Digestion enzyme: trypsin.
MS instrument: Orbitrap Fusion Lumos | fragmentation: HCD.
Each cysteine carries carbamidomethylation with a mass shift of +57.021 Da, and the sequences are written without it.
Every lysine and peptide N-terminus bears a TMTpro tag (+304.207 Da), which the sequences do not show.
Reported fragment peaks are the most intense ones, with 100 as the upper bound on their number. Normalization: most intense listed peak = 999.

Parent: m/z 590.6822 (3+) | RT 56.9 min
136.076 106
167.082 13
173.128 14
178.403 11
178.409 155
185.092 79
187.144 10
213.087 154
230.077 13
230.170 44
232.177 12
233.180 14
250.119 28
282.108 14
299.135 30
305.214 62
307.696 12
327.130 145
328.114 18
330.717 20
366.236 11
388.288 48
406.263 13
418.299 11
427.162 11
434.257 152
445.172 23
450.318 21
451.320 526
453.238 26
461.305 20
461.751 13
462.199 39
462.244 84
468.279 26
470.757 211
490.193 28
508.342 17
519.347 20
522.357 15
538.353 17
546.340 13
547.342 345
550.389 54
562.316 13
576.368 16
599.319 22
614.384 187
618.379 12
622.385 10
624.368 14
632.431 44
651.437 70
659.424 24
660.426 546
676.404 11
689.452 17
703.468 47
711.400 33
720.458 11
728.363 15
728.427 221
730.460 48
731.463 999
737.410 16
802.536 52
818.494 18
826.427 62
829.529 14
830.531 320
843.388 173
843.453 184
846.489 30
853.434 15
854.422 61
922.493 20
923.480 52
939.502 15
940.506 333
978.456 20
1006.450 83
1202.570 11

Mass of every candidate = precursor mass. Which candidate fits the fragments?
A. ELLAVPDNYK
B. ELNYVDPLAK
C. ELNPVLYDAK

Choose A, ELLAVPDNYK. Matched b and y ions by option: 12 for A, 4 for B and 4 for C.

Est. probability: 99%
Annotated peaks: 451.320 -> y1, 614.384 -> y2, 307.696 -> y2²⁺, 728.427 -> y3, 843.453 -> y4, 940.506 -> y5, 470.757 -> y5²⁺, 434.257 -> b1, 547.342 -> b2, 660.426 -> b3, 731.463 -> b4, 830.531 -> b5, 711.400 -> y3-NH3, 826.427 -> y4-NH3, 922.493 -> y5-H2O, 923.480 -> y5-NH3, 461.751 -> y5-H2O²⁺, 462.244 -> y5-NH3²⁺, 406.263 -> a1, 519.347 -> a2, 632.431 -> a3, 703.468 -> a4, 802.536 -> a5, 185.092 -> int. PD-CO, 213.087 -> int. PD, 230.077 -> int. DN, 327.130 -> int. PDN, 490.193 -> int. PDNY, 136.076 -> imm(Y), 305.214 -> tag ion